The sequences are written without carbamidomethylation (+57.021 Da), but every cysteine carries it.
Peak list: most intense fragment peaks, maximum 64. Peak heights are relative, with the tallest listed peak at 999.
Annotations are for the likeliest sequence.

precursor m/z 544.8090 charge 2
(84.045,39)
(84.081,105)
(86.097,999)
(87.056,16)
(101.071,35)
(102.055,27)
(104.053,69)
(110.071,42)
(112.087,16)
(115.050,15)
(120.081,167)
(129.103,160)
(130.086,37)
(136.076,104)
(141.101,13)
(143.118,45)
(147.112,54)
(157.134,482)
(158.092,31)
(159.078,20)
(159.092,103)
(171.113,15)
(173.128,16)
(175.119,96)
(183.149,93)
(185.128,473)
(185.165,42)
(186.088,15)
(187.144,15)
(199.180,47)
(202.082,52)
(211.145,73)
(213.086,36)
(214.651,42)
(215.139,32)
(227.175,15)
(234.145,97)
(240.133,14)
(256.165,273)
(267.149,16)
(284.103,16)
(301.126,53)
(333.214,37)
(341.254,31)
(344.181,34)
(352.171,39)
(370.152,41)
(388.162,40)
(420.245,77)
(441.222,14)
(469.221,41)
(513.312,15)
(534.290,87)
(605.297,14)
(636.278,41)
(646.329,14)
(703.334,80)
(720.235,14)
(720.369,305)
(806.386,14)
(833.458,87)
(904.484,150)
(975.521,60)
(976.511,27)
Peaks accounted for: 147.112 y1 +K; 234.145 y2 +S; 333.214 y3 +V; 420.245 y4 +S; 534.290 y5 +N; 720.369 y6 +W; 833.458 y7 +I; 904.484 y8 +A; 975.521 y9 +A; 185.128 b2 +LA; 256.165 b3 +A; 129.103 y1-H2O; 130.086 y1-NH3; 703.334 y6-NH3; 352.171 y6-NH3++; 157.134 a2; 202.082 int. NS; 370.152 int. WNS-H2O; 388.162 int. WNS; 84.081 imm. K-NH3; 86.097 imm. L/I; 87.056 imm. N; 159.092 imm. W
Best match: LAAIWNSVSK
ID confidence: very strong, 99%
Next best: none
Chemical formula: C50H81N13O14; Calculated mass: 1087.6026 Da; Matched intensity: 72%; Bonds covered: 9 of 9; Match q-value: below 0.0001; Observed mass: 1087.603 Da; Stretches of unproven order: none

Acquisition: The sample comes from Dreissena polymorpha. Digestion: trypsin. The mass spectrometer used for acquisition was Q Exactive.